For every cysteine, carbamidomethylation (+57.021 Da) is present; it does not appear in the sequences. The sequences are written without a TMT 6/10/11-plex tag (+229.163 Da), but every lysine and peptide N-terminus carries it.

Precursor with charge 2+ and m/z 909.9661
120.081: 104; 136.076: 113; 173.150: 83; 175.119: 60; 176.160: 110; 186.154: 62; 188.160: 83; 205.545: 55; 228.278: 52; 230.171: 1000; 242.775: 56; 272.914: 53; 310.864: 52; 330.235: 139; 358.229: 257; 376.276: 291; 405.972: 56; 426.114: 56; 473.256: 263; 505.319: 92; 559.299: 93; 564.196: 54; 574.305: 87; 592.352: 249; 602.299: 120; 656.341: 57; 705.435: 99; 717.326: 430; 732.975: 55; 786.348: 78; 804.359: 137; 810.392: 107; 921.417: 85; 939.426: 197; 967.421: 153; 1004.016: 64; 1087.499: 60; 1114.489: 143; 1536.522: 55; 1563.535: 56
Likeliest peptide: QDEDSYFLSEK
Confidence: 0.99
Mods: only the fixed ones
Calculated mass: 1817.9089 Da
Matched intensity: 73%
Cleavages seen: 10 of 10
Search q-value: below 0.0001
Peak identities:
120.081: 104 (imm(F)); 136.076: 113 (imm(Y)); 173.150: 83 (?); 175.119: 60 (?); 176.160: 110 (?); 186.154: 62 (?); 188.160: 83 (?); 205.545: 55 (?); 228.278: 52 (?); 230.171: 1000 (tag ion); 242.775: 56 (?); 272.914: 53 (?); 310.864: 52 (?); 330.235: 139 (a(1)); 358.229: 257 (b(1)); 376.276: 291 (y(1)); 405.972: 56 (?); 426.114: 56 (?); 473.256: 263 (b(2)); 505.319: 92 (y(2)); 559.299: 93 (?); 564.196: 54 (?); 574.305: 87 (a(3)); 592.352: 249 (y(3)); 602.299: 120 (b(3)); 656.341: 57 (?); 705.435: 99 (y(4)); 717.326: 430 (b(4)); 732.975: 55 (?); 786.348: 78 (b(5)-H2O); 804.359: 137 (b(5)); 810.392: 107 (?); 921.417: 85 (?); 939.426: 197 (a(6)); 967.421: 153 (b(6)); 1004.016: 64 (?); 1087.499: 60 (?); 1114.489: 143 (b(7)); 1536.522: 55 (?); 1563.535: 56 (?)

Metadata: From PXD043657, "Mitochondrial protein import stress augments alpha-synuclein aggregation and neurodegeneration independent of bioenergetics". Source organism: Mus musculus. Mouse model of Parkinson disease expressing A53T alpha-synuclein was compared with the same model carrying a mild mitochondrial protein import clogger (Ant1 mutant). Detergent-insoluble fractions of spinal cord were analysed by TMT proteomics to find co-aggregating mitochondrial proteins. The sample: material: spinal cord, Triton X-100 insoluble fraction; extract: 0.5% Triton X-100 insoluble fraction. Cleavage enzyme: trypsin. The spectra were recorded on Orbitrap Fusion Lumos.